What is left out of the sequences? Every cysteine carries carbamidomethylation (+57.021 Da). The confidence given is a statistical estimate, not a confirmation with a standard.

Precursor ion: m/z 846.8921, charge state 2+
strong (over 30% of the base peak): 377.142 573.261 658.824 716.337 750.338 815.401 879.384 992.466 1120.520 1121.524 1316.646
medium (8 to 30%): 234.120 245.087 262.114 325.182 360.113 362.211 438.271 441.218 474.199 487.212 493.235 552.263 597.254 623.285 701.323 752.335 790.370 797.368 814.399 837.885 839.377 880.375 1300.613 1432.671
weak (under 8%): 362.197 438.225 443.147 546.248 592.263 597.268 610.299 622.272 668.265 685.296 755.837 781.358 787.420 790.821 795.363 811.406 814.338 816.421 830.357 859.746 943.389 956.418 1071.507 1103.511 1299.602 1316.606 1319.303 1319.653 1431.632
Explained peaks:
362.197: y3
493.235: y4
622.272: y5
750.338: y6
879.384: y7
992.466: y8
1120.520: y9
610.299: y10^2+
1316.646: y11
658.824: y11^2+
716.337: y12^2+
262.114: b2
377.142: b3
474.199: b4
573.261: b5
701.323: b6
814.399: b7
1071.507: b9
1103.511: y9-NH3
552.263: y9-NH3^2+
1299.602: y11-NH3
781.358: y13-NH3^2+
245.087: b2-NH3
360.113: b3-NH3
797.368: b7-NH3
234.120: a2
837.885: prec-H2O^2+
325.182: int PVQ
1121.524: y9 M+1
Candidates: {"NFDPVQIEQEMQSK": "secure, 99%"}
Modifications: none
Molecular formula: C72H113N19O26S
Calculated monoisotopic mass: 1691.7825 Da
Precursor mass error: -7.6 ppm
Share of listed intensity explained: 69%
Residues whose order the peaks leave open: N1-F2, Q12-K14

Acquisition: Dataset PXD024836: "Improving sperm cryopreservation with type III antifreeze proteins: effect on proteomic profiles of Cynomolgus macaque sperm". Conditions of this sample: organism: Macaca fascicularis; material: sperm. Peptides were produced with trypsin as the protease. For these measurements the instrument was timsTOF Pro.